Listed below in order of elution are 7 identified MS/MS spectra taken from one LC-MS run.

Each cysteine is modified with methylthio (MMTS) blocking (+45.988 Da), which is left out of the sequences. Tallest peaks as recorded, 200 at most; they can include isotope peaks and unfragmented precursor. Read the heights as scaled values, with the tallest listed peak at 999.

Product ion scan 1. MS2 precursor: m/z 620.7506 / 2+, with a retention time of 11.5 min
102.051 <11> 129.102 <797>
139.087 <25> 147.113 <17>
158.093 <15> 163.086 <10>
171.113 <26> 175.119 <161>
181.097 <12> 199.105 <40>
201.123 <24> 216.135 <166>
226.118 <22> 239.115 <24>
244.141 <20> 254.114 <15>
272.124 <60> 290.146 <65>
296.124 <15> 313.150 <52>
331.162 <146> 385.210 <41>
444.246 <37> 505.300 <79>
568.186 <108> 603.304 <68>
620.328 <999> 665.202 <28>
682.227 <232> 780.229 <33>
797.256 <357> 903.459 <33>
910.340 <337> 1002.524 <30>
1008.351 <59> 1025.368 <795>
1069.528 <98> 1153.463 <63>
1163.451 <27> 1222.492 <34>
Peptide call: SKDLN(deam)NCEDR
Match confidence: 98%
Modified residues: deamidation on N5
Chemical formula: C46H77N15O21S2
Precursor mass error: +0.5 ppm
Peak identities:
* 175.119 = y1
* 290.146 = y2
* 568.186 = y4
* 682.227 = y5
* 797.256 = y6
* 910.340 = y7
* 1025.368 = y8
* 1153.463 = y9
* 216.135 = b2
* 331.162 = b3
* 444.246 = b4
* 158.093 = y1-NH3
* 665.202 = y5-NH3
* 780.229 = y6-NH3
* 199.105 = b2-NH3
* 313.150 = b3-H2O

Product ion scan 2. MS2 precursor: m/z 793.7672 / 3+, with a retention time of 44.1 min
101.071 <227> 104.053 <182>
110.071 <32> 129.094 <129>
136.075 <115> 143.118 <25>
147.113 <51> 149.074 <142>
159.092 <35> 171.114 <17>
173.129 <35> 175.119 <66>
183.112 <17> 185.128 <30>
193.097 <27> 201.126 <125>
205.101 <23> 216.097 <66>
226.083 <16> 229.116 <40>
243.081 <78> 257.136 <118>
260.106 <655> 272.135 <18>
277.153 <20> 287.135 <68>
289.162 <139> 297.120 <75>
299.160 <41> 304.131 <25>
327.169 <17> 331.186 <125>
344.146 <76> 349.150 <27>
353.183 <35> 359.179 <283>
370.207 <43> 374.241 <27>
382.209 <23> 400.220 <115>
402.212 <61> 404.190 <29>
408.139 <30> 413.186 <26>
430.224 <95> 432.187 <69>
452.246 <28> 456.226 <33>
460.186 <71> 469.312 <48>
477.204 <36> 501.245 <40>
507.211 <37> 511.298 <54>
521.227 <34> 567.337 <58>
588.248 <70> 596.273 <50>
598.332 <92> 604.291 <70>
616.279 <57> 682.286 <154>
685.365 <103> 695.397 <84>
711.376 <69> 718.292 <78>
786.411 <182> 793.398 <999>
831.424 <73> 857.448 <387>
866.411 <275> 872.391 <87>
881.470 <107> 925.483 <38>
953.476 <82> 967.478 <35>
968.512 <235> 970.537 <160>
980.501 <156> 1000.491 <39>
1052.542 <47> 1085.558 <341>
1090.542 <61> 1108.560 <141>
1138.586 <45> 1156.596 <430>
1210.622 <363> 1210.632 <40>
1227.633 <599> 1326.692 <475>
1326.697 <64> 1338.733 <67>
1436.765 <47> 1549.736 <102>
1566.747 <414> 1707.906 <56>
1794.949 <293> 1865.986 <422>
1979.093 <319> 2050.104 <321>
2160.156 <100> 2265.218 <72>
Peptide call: LSQALASQLQKPIKFEYSNGR picked at isotope +1
Match confidence: 98%
Modified residues: none
Chemical formula: C106H172N30O32
Peak identities:
* 175.119 = y1
* 596.273 = y5
* 872.391 = y7
* 1000.491 = y8
* 1210.622 = y10
* 1338.733 = y11
* 1707.906 = y14
* 1794.949 = y15
* 1865.986 = y16
* 1979.093 = y17
* 2050.104 = y18
* 2265.218 = y20
* 201.126 = b2
* 400.220 = b4
* 2160.156 = y19-H2O
* 183.112 = b2-H2O
* 382.209 = b4-H2O
* 173.129 = a2
* 287.135 = SQA internal
* 370.207 = QLQ internal
* 101.071 = imm. Q
* 136.075 = imm. Y

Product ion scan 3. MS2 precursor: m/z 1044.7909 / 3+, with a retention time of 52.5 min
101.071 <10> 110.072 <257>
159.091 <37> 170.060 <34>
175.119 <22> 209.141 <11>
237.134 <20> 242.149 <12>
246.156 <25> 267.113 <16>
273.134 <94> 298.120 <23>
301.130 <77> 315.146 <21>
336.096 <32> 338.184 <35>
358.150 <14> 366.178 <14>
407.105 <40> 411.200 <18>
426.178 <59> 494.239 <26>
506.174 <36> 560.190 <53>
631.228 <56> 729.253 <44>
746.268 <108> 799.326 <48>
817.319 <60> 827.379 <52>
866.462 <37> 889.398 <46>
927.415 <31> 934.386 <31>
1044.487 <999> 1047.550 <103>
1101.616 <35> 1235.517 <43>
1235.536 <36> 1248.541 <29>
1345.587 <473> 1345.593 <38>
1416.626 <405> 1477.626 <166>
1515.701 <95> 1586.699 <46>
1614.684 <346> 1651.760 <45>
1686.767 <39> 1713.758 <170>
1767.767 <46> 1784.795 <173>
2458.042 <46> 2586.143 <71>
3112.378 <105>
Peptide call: NWGSVKDDMSDIEHVAPTEEAAENEEAR picked at isotope +3
Match confidence: 90%
Modified residues: none
Chemical formula: C129H197N37O52S
Peak identities:
* 175.119 = y1
* 246.156 = y2
* 889.398 = y8
* 1248.541 = y11
* 1345.587 = y12
* 1416.626 = y13
* 1515.701 = y14
* 2458.042 = y22
* 2586.143 = y23
* 301.130 = b2
* 358.150 = b3
* 1235.517 = b11
* 1477.626 = b13
* 1614.684 = b14
* 1713.758 = b15
* 1784.795 = b16
* 799.326 = b14-NH3(2+)
* 1767.767 = b16-NH3
* 273.134 = a2
* 1586.699 = a14
* 209.141 = HV-CO internal
* 237.134 = HV internal
* 366.178 = EHV internal
* 110.072 = imm. H
* 159.091 = imm. W

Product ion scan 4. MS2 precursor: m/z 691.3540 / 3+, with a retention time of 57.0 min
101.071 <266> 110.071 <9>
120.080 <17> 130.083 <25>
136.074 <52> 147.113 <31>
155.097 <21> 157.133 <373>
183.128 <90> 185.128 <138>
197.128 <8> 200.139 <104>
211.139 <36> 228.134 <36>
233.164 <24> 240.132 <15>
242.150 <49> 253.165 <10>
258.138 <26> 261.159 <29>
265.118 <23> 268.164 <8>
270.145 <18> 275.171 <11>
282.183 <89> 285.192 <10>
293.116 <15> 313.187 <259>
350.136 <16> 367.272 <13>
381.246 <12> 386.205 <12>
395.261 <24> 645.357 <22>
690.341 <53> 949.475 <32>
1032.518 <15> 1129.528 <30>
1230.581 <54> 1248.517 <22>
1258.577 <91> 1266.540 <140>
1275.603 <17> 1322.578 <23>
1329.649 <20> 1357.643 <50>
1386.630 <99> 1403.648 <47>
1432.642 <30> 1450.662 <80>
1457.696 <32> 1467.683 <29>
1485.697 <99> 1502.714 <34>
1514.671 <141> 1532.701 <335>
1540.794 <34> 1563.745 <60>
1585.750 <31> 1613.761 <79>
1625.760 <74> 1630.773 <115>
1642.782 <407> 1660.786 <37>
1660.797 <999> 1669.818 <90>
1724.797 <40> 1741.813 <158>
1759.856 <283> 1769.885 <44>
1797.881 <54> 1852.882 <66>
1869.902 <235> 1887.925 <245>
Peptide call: AIQVPLALPVGQNSNEQQK with a calcium ion in place of two protons (+37.947 Da) (unlocalised)
Match confidence: 90%
Peak identities:
* 147.113 = y1
* 275.171 = y2
* 1266.540 = y11
* 1450.662 = y13
* 1563.745 = y14
* 1660.797 = y15
* 1759.856 = y16
* 1887.925 = y17
* 185.128 = b2
* 313.187 = b3
* 1669.818 = b16
* 1797.881 = b17
* 386.205 = y3-NH3
* 1248.517 = y11-H2O
* 1432.642 = y13-H2O
* 1642.782 = y15-H2O
* 1869.902 = y17-H2O
* 157.133 = a2
* 285.192 = a3
* 1769.885 = a17
* 197.128 = VP internal
* 200.139 = QV-CO internal
* 228.134 = QV internal
* 242.150 = IQ internal
* 282.183 = PLA internal
* 101.071 = imm. Q

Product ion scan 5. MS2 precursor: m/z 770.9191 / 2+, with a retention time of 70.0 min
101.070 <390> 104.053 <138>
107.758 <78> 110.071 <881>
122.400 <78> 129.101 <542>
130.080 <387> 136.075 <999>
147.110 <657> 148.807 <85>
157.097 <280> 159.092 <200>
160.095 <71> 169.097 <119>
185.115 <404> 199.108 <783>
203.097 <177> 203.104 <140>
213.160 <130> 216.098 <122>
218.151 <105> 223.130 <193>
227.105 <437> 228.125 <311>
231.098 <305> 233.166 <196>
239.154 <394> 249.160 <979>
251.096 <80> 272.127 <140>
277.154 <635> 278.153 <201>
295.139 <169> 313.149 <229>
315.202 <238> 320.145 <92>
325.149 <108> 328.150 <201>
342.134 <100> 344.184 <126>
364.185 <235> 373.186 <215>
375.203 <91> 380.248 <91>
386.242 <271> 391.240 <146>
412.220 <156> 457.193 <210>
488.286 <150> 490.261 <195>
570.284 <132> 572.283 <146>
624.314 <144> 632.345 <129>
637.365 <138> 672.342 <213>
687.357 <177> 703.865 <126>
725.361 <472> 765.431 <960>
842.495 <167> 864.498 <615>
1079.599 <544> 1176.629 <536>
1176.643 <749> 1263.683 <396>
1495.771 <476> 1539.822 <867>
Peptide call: LYSPSQVGAFVLMK picked at isotope +1
Match confidence: 99%
Modified residues: none
Chemical formula: C72H114N16O19S
Peak identities:
* 147.110 = y1
* 278.153 = y2
* 391.240 = y3
* 637.365 = y5
* 765.431 = y7
* 864.498 = y8
* 1079.599 = y10
* 1176.643 = y11
* 1263.683 = y12
* 632.345 = y12(2+)
* 277.154 = b2
* 364.185 = b3
* 129.101 = y1-H2O
* 249.160 = a2
* 1539.822 = parent
* 295.139 = PSQ-H2O internal
* 313.149 = PSQ internal
* 375.203 = VGAF internal
* 412.220 = PSQV internal
* 101.070 = imm. Q
* 104.053 = imm. M
* 136.075 = imm. Y

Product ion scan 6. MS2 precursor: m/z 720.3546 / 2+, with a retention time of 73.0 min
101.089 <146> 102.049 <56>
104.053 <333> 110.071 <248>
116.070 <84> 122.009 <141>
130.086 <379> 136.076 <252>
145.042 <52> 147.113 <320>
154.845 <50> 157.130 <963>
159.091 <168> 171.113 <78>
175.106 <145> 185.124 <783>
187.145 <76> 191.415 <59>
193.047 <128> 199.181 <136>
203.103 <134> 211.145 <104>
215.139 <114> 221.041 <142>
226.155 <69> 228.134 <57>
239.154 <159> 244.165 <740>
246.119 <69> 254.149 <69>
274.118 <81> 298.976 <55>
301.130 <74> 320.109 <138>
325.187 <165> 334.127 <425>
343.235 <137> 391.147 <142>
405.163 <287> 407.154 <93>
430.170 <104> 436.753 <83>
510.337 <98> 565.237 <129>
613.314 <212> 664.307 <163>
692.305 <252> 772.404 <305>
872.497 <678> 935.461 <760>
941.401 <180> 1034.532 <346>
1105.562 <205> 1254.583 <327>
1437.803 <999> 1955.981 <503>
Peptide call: ALCAVYENWVPK picked at isotope +1
Match confidence: 90%
Modified residues: only the fixed ones
Chemical formula: C66H99N15O17S2
Peak identities:
* 147.113 = y1
* 244.165 = y2
* 343.235 = y3
* 772.404 = y6
* 935.461 = y7
* 1034.532 = y8
* 1105.562 = y9
* 1254.583 = y10
* 334.127 = b3
* 405.163 = b4
* 130.086 = y1-NH3
* 226.155 = y2-H2O
* 320.109 = CAV internal
* 407.154 = YEN internal
* 430.170 = ENW internal
* 136.076 = imm. Y
* 159.091 = imm. W

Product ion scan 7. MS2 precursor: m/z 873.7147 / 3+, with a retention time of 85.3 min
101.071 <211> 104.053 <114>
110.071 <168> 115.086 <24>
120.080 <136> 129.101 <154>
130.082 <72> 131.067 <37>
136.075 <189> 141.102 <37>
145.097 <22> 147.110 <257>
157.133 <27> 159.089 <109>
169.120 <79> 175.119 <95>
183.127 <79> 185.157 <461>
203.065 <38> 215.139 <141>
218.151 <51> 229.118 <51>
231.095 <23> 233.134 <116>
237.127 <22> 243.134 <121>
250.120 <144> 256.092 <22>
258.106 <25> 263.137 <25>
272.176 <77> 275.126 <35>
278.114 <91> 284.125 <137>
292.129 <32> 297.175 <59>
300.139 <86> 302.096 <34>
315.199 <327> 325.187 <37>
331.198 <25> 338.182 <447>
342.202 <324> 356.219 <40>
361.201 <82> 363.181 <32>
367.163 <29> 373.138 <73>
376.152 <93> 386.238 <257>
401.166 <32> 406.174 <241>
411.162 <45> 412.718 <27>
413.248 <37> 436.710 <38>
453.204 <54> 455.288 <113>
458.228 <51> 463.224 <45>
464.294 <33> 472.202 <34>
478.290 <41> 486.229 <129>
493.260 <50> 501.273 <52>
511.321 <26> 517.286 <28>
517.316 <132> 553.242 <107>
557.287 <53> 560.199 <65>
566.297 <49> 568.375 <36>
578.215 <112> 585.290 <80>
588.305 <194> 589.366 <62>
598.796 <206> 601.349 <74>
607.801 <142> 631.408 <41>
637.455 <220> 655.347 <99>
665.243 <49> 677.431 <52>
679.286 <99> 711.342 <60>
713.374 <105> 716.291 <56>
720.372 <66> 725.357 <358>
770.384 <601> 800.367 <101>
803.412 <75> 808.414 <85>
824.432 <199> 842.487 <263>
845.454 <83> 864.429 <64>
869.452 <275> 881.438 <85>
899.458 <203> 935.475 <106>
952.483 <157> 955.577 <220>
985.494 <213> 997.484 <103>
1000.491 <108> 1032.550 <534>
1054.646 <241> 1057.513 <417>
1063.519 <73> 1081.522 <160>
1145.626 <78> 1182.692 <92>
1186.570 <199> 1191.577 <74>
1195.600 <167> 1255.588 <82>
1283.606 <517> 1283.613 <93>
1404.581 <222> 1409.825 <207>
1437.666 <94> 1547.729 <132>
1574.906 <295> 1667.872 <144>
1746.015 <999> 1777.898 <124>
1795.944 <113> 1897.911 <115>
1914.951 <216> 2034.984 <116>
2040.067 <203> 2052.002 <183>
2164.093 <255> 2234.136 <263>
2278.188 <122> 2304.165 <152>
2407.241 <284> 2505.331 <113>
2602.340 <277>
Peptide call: NYQFYTGESMNPEGMVGFLDYR picked at isotope +1
Match confidence: 95%
Modified residues: none
Chemical formula: C117H164N28O37S2
Peak identities:
* 175.119 = y1
* 338.182 = y2
* 453.204 = y3
* 566.297 = y4
* 770.384 = y6
* 869.452 = y7
* 1000.491 = y8
* 1057.513 = y9
* 1186.570 = y10
* 1283.606 = y11
* 278.114 = b2
* 406.174 = b3
* 553.242 = b4
* 250.120 = a2
* 284.125 = PEG internal
* 101.071 = imm. Q
* 104.053 = imm. M
* 120.080 = imm. F
* 136.075 = imm. Y

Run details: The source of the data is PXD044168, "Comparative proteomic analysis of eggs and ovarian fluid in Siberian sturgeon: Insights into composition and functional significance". The biological source of the sample is Acipenser baerii. Digest: trypsin. Spectrometer: Orbitrap Exploris 480.